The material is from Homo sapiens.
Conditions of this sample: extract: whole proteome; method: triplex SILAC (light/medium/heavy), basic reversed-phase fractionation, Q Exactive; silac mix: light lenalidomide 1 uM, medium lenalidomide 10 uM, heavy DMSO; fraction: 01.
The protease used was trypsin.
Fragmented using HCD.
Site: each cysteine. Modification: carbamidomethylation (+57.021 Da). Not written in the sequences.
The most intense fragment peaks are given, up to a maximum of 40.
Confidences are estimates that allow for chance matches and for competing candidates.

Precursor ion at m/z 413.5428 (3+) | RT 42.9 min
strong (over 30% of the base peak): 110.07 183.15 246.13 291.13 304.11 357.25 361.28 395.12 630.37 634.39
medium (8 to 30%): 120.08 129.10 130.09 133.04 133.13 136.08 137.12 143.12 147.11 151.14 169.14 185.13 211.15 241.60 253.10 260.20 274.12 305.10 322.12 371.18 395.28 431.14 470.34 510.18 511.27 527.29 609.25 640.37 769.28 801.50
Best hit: HDCPVCLPLK
Estimated confidence: 99%
Alternative assignments: nothing close
Modified residues: only the fixed ones
Mass error: +9.5 ppm
Share of listed intensity explained: 43%
Backbone bonds with an ion: 7 of 9
Measured neutral mass: 1237.607 Da
Labelled peaks: [(110.07, "imm H"), (129.10, "y1-18"), (130.09, "y1-17"), (133.04, "imm C(cam)"), (147.11, "y1"), (253.10, "b2"), (260.20, "y2"), (357.25, "y3"), (371.18, "CLP internal"), (395.12, "b3-18"), (470.34, "y4"), (510.18, "b4"), (609.25, "b5"), (630.37, "y5"), (769.28, "b6")]